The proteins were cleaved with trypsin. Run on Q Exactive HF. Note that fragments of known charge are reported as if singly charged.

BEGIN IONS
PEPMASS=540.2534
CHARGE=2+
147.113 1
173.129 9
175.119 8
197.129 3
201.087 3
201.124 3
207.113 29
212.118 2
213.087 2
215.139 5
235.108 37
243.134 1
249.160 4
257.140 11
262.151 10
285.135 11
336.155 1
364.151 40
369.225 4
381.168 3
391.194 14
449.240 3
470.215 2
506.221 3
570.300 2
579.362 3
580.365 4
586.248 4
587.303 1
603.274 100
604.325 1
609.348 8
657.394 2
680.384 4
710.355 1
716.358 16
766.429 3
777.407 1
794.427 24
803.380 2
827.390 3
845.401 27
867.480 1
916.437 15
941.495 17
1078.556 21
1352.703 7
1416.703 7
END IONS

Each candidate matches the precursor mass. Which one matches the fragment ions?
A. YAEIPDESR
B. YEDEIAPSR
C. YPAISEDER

A, i.e. YAEIPDESR.

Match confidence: 0.99
Fragment ions: y5 (603.274); b3 (364.151); b2 (235.108); a2 (207.113); y7 (845.401); y6 (716.358); y8 (916.437); y3 (391.194); y2 (262.151); y1 (175.119); int(EI-CO) (215.139); y5-NH3 (586.248); int(AE) (201.087); y4 (506.221); y7-H2O (827.390); int(PD) (213.087); int(EI) (243.134); a3 (336.155)